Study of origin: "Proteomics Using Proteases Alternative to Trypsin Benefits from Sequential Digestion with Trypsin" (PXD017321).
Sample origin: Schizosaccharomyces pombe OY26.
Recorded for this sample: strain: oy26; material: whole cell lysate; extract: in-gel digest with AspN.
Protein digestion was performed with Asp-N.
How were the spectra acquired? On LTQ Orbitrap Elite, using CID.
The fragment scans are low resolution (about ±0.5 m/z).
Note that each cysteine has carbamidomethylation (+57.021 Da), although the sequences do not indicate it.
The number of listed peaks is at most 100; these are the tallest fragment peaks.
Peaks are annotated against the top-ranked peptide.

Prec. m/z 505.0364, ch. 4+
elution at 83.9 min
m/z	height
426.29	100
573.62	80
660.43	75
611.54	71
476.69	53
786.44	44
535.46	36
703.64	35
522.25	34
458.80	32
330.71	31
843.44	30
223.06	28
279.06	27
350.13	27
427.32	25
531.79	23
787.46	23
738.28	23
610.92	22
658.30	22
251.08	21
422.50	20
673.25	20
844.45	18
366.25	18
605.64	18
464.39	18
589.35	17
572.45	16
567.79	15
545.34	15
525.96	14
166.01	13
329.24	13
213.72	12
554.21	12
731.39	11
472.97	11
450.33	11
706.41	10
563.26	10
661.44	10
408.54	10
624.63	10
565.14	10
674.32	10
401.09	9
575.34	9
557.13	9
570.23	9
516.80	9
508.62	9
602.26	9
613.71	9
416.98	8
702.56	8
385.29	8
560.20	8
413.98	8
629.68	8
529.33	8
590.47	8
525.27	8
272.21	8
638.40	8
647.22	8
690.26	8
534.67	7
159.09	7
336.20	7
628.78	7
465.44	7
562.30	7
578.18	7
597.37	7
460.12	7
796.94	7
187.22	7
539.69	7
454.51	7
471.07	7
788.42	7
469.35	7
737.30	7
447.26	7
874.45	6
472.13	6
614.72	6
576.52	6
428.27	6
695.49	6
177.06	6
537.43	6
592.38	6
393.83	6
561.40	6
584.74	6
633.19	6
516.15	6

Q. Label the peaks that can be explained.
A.
329.24	y3+ +GPR
426.29	y4+ +P
589.35	y5+ +Y
703.64	y6+ +N
472.97	y8++ +LK
508.62	y9++ +A
572.45	y10++ +K
702.56	y12++ +FL
738.28	y13++ +A
573.62	y15+++ +DK
187.22	b2+ +DA
874.45	b8+
537.43	b10++ +KA
525.27	b5-H2O+
159.09	a2+
427.32	y4+ 13C
590.47	y5+ 13C

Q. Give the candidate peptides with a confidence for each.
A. DAIDKAFLKALKNYPGPR
Assignment confidence: 0.99

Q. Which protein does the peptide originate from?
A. Plasma membrane ATPase 1 (pma1, P09627), residues 418 to 435.